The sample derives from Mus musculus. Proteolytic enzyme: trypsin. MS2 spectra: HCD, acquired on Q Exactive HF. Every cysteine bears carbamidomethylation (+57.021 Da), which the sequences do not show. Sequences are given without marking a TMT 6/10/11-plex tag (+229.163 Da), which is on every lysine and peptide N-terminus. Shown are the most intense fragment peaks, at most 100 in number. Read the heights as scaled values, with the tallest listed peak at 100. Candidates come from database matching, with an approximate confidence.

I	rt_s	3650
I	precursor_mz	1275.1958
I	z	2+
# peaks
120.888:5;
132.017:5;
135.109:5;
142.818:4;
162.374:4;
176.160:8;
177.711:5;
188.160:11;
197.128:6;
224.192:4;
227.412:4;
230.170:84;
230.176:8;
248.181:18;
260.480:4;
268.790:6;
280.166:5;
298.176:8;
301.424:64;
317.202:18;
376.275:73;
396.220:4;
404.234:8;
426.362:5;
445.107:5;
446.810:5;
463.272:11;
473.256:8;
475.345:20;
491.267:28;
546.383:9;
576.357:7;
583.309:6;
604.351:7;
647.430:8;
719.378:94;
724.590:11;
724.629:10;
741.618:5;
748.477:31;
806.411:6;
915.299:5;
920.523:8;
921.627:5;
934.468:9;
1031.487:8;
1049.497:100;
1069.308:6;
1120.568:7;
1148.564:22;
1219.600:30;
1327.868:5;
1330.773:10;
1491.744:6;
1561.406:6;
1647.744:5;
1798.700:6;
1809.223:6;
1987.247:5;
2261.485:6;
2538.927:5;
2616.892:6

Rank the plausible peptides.
SSSLDSGADVAPVTLGDTTAVK
Reliability: 0.99

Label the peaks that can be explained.
197.128 = int(PV) | 230.170 = cleaved tag | 280.166 = int(PVT-H2O) | 298.176 = int(PVT) | 317.202 = b1 | 376.275 = y1 | 404.234 = b2 | 463.272 = a3 | 473.256 = b3-H2O | 475.345 = y2 | 491.267 = b3 | 546.383 = y3 | 576.357 = a4 | 583.309 = int(PVTLGD) | 604.351 = b4 | 647.430 = y4 | 719.378 = b5 | 748.477 = y5 | 806.411 = b6 | 920.523 = y7 | 934.468 = b8 | 1031.487 = b9-H2O | 1049.497 = b9 | 1120.568 = a10 | 1148.564 = b10 | 1219.600 = b11 | 1330.773 = y11

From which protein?
Histone-lysine N-methyltransferase 2A (Kmt2a, P55200), residues 933 to 954.

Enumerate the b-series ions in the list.
b1, b2, b3, b4, b5, b6, b8, b9, b10 and b11.

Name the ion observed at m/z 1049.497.
That's b9 at m/z 1049.497, in other words the first 9 residues (SSSLDSGAD), charge 1+.

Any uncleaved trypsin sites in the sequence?
No site was missed.